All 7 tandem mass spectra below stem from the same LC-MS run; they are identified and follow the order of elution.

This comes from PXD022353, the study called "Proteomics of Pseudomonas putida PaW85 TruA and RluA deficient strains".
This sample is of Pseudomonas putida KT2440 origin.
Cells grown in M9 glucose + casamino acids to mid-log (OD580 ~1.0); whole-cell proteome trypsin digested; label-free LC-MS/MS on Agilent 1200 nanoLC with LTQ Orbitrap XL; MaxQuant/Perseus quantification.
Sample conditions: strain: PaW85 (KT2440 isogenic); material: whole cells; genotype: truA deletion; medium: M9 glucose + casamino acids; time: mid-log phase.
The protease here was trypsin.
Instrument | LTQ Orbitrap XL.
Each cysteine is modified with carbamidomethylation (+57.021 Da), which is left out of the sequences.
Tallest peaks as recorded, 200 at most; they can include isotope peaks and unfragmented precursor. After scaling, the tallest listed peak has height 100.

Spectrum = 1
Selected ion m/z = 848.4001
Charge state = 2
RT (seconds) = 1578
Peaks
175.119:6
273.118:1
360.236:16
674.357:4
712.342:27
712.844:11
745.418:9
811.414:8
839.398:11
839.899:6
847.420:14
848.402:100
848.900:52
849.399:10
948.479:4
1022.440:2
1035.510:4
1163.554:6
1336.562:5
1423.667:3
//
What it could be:
1. GGGTPYGASHHAGADGKR [high, 90%]
Fragment annotation: y1 175.119, y3 360.236, y7 674.357, y8 811.414, y9 948.479, y10 1035.510, y12 1163.554, y14 1423.667, y14++ 712.342, b4 273.118, b11 1022.440, b15 1336.562, precursor-H2O++ 839.398, precursor++ 848.402, y14++ isotope 712.844, precursor-H2O++ isotope 839.899, precursor++ isotope 848.900, precursor++ 2nd isotope 849.399

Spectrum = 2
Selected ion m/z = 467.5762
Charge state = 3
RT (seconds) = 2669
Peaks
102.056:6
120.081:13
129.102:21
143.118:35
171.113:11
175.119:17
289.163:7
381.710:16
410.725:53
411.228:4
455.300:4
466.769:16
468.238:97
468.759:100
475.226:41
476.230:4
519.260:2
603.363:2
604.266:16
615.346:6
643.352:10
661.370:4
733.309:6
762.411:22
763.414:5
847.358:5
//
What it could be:
1. VKNLVNEEGNER [very high, 99%]
Fragment annotation: y1 175.119, y4 475.226, y5 604.266, y6 733.309, y7 847.358, b4 455.300, imm. E 102.056, y4 isotope 476.230

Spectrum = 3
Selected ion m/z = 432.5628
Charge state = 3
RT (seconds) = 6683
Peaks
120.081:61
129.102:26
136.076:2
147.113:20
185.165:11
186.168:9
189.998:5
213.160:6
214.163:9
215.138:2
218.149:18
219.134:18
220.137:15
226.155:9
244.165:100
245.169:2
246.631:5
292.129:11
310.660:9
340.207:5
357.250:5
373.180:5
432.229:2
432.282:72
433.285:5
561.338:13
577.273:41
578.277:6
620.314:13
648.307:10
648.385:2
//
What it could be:
1. SREFGASGFIPK [very high, 99%]
Fragment annotation: y1 147.113, y2 244.165, y3 357.250, y5 561.338, b3 373.180, b5 577.273, b6 648.307, y1-H2O 129.102, y2-H2O 226.155, a6 620.314, internal SGF 292.129, imm. F 120.081, y2 isotope 245.169, b5 isotope 578.277

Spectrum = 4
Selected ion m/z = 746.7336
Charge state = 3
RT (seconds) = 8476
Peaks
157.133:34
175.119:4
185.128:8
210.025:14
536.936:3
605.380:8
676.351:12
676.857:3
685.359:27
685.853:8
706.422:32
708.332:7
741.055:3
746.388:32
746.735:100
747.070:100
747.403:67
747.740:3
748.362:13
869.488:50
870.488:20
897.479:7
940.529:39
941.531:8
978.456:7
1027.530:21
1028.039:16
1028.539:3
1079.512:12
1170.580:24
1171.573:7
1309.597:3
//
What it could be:
1. AINELRAETGDKAYTFIAVR [high, 90%]
Fragment annotation: y1 175.119, y5 605.380, y6 706.422, y7 869.488, y8 940.529, y18++ 1027.530, b2 185.128, b8 897.479, b11 1170.580, b13++ 685.359, b13-H2O++ 676.351, a2 157.133, precursor-NH3+++ 741.055, precursor+++ 746.735, b13-H2O++ isotope 676.857, precursor+++ isotope 747.070, precursor+++ 2nd isotope 747.403, precursor+++ 3rd isotope 747.740, y7 isotope 870.488, y8 isotope 941.531, y18++ isotope 1028.039, y18++ 2nd isotope 1028.539, b11 isotope 1171.573

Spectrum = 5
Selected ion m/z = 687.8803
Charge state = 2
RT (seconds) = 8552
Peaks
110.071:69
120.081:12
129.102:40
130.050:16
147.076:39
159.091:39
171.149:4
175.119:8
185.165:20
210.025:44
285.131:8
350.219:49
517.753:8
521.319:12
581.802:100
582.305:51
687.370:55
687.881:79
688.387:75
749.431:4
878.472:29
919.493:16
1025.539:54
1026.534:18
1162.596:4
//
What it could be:
1. VLHFEIDAFRK [very high, 99%]
Fragment annotation: y4 521.319, y6 749.431, y7 878.472, y8 1025.539, y9 1162.596, y9++ 581.802, b3 350.219, y1-H2O 129.102, a2 185.165, precursor++ 687.881, imm. H 110.071, imm. F 120.081, y9++ isotope 582.305, precursor++ isotope 688.387, y8 isotope 1026.534

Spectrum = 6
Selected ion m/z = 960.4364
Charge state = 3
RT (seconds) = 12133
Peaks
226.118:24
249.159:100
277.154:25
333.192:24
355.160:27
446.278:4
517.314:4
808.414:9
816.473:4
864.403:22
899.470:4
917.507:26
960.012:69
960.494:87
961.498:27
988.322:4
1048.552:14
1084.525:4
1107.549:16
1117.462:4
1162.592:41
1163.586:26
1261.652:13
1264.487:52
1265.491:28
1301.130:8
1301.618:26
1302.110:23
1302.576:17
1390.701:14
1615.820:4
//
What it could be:
1. YLDGCANHWM(+15.99)PQEVNMTADIALWK [very high, 98%]
Fragment annotation: y2 333.192, y3 446.278, y4 517.314, y7 816.473, y8 917.507, y9 1048.552, y10 1162.592, y11 1261.652, y12 1390.701, y14 1615.820, y14++ 808.414, b2 277.154, b9 1117.462, b10 1264.487, a2 249.159, internal PQ 226.118, internal PQE 355.160, y10 isotope 1163.586, b10 isotope 1265.491

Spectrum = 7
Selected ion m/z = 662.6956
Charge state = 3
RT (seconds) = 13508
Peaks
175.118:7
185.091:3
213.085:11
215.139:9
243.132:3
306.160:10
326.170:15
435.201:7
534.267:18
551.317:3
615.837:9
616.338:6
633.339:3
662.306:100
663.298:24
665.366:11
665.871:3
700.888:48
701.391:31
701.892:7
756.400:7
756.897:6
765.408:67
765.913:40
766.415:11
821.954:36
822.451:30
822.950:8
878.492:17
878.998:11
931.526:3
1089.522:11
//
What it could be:
1. ETLLEAVEGIKEELKER [very high, 99%]
Fragment annotation: y1 175.118, y7 931.526, y9++ 551.317, y10++ 615.837, y11++ 665.366, y12++ 700.888, y13++ 765.408, y14++ 821.954, y15++ 878.492, b7 756.400, b2-H2O 213.085, b3-H2O 326.170, internal TL 215.139, internal LE 243.132, y10++ isotope 616.338, y11++ isotope 665.871, y12++ isotope 701.391, y12++ 2nd isotope 701.892, y13++ isotope 765.913, y13++ 2nd isotope 766.415, y14++ isotope 822.451, y14++ 2nd isotope 822.950, y15++ isotope 878.998